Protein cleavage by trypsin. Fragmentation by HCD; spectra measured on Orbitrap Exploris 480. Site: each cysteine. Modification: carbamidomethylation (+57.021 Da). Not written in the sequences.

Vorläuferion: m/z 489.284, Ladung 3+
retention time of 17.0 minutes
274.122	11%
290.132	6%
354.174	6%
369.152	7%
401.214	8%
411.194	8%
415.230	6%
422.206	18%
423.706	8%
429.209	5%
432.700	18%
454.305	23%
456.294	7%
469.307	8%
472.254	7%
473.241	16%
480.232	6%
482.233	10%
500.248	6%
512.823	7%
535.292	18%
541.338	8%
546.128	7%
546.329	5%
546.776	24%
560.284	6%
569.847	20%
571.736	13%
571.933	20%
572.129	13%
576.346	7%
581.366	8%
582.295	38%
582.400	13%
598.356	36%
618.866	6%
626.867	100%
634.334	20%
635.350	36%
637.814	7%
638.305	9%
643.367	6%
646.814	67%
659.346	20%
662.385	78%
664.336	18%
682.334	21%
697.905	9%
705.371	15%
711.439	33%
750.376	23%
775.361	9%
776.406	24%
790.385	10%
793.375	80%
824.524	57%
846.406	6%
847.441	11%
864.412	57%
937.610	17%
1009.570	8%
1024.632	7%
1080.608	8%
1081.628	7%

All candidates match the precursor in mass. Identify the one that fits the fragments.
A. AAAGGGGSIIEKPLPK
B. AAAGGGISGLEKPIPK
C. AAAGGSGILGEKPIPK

Option: A; peptide: AAAGGGGSIIEKPLPK. Matches among the b and y ions: 14 for A, 10 for B and 8 for C.

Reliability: 0.99
Peak labels: 454.305 = y4; 469.307 = y8^2; 512.823 = y9^2; 541.338 = y10^2; 569.847 = y11^2; 582.400 = y5; 598.356 = y12^2; 626.867 = y13^2; 662.385 = y14^2; 697.905 = y15^2; 711.439 = y6; 824.524 = y7; 937.610 = y8; 1024.632 = y9